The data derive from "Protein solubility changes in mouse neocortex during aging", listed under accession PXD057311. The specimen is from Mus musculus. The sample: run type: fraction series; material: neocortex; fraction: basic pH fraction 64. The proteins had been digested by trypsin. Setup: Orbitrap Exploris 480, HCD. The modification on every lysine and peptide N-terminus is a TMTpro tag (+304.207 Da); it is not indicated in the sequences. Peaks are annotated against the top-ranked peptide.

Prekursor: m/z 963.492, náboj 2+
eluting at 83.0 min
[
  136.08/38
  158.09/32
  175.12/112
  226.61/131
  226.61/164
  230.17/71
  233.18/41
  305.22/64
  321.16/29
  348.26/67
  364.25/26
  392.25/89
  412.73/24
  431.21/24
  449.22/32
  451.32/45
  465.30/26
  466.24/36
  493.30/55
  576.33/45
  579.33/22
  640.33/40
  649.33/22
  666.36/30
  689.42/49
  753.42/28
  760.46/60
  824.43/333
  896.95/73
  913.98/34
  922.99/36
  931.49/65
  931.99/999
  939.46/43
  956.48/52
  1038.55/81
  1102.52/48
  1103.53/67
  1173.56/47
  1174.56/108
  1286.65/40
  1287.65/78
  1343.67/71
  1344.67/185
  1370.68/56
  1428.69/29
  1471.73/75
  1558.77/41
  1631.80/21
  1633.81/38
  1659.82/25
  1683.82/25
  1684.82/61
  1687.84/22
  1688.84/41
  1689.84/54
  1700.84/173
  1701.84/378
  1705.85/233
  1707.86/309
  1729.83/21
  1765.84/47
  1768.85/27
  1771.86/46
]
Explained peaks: y1 +R 175.12; y3 +QY 466.24; y4 +I 579.33; y5 +S 666.36; y7 +AS 824.43; y8 +D 939.46; y9 +Y 1102.52; y10 +A 1173.56; y11 +L 1286.65; b1 +S 392.25; b2 +T 493.30; b3 +M[Oxidation] 640.33; b4 +L 753.42; y1-17 158.09; y2-17 321.16; y3-17 449.22; y5-17 649.33; b3-64 576.33; b4-64 689.42; b5-64 760.46; b7-64 1038.55; a1 364.25; a2 465.30; parent-64^2 931.49; imm(Y) 136.08; cleaved tag 305.22
Likeliest peptide: STM[Oxidation]LAYDASSIQYR
Confidence: 99%
Other possibilities: none
PTMs: oxidation on M3 | Formula: C77[13C]7H133N19[15N]2O28S | Matched intensity: 27% | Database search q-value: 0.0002 | From protein: Gamma-aminobutyric acid receptor subunit beta-2 (Gabrb2, P63137)